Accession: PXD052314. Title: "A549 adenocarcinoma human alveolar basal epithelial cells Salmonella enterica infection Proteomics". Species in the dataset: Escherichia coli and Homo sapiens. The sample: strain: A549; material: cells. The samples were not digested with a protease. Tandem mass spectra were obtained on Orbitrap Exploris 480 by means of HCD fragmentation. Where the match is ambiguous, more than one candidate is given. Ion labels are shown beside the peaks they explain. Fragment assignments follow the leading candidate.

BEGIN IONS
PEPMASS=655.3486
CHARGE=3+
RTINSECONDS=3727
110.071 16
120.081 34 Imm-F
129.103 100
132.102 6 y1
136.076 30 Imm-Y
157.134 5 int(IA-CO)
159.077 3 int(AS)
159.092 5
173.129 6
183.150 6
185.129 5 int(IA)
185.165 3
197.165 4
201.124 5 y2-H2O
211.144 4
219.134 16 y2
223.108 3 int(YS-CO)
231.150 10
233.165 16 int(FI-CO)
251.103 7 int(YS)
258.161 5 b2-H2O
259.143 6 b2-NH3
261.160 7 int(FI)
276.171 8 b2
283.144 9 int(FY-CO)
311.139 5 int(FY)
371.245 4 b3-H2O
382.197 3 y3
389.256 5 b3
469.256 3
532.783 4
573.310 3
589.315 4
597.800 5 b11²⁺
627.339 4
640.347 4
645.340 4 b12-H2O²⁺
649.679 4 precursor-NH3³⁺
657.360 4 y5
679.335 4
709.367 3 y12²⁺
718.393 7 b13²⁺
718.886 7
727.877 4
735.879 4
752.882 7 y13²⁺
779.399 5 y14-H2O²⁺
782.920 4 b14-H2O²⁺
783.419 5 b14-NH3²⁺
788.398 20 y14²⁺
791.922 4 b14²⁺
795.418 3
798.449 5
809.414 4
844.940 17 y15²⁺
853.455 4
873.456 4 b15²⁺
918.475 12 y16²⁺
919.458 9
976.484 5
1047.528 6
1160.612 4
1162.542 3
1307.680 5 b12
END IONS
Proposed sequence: KFIASTGMDRSLKFYSL
Match confidence: 99%
Theoretical neutral mass: 1963.0237 Da
Backbone bonds with an ion: 11 of 16
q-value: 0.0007
Protein match: Pre-mRNA-processing factor 19 (PRPF19, Q9UMS4)
Residues the ladder does not order: T6-S11